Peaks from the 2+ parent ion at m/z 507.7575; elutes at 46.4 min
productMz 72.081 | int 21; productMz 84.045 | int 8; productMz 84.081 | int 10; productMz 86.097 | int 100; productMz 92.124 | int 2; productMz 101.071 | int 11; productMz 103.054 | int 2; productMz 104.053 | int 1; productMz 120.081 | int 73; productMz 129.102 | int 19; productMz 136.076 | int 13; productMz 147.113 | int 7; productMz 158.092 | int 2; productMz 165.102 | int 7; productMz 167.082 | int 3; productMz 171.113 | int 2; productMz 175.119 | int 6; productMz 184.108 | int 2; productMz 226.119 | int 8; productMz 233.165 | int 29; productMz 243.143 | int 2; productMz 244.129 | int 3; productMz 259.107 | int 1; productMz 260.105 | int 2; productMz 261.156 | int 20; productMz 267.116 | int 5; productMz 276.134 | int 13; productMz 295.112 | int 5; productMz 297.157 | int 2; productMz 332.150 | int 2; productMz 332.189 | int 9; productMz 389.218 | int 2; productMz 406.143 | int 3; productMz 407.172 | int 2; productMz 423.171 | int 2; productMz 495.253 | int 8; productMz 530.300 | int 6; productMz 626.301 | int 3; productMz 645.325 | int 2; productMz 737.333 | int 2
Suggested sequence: IFQMYANK (confidence 0.99)
Modifications: none; Molecular formula: C47H71N11O12S; Precursor mass error: +0.0 ppm; Order not shown by the fragments: I1-F2, A6-N7
Labelled peaks:
- 86.097: Imm-L/I
- 120.081: Imm-F
- 233.165: a2
- 261.156: b2
- 129.102: y1-H2O
- 136.076: Imm-Y
- 276.134: internal FQ
- 101.071: Imm-Q
- 84.081: Imm-K-NH3
- 332.189: y3
- 84.045: Imm-Q-NH3
- 495.253: y4
- 147.113: y1
- 295.112: internal MY
- 267.116: internal MY-CO
- 244.129: y2-NH3
- 626.301: y5
- 260.105: internal QM
- 737.333: b6-NH3
- 423.171: internal QMY
- 243.143: y2-H2O
- 407.172: internal FQM
- 389.218: b3
- 104.053: Imm-M

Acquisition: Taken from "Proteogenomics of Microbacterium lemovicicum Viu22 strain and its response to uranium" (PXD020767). Source organism: Microbacterium sp. LEw-1055. The sample: strain: Viu22. Digestion of the proteins employed trypsin. The measurements were made on Q Exactive HF.